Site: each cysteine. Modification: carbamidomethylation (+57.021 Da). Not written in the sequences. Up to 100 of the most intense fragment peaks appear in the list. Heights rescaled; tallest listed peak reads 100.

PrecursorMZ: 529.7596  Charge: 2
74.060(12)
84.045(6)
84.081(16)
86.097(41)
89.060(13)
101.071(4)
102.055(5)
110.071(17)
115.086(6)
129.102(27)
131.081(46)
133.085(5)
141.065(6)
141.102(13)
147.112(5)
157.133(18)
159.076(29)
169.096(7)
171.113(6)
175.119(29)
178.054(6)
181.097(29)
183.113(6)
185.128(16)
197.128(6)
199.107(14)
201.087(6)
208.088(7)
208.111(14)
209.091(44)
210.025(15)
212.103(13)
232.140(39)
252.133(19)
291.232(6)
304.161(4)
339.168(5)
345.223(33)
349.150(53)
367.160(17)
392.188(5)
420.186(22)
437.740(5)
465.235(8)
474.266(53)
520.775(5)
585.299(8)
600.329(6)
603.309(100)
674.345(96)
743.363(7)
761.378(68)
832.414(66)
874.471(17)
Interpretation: EPASAEEIGR
Posterior probability: 99%
Not ruled out: none close
Precursor mass error: +0.6 ppm
Backbone bonds with an ion: 9 of 9
Protein match: BON domain-containing protein (RAM_15875, A0A9R0NW06)
Taxon: Amycolatopsis mediterranei
Observed mass: 1057.505 Da
Order not shown by the fragments: none
What each peak is:
y1	175.12
y2	232.14
y3	345.22
y4	474.27
y5	603.31
y6	674.35
y7	761.38
y8	832.41
y9++	465.24
y5-H2O	585.30
y7-H2O	743.36
b2-H2O	209.09
b4-H2O	367.16
a1	102.06
a2	199.11
int. AS-CO	131.08
int. AS-H2O	141.07
int. PA-CO	141.10
int. AS	159.08
int. PA	169.10
int. IG	171.11
int. AE	201.09
imm(E-H2O)	84.05
imm(L/I)	86.10

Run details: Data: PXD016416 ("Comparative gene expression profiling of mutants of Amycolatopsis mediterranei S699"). organism=Amycolatopsis mediterranei S699. Proteome profiling compares wild type Amycolatopsis mediterranei S699 with the mutant DCO#34, which produces 24-desmethylrifamycin B, at 42 h and 96 h of growth to study how rifamycin and its analog are made. A strain that does not produce the analog serves as negative control. Sample conditions: material: cells. Proteolysis was carried out with trypsin. Recorded on Q Exactive.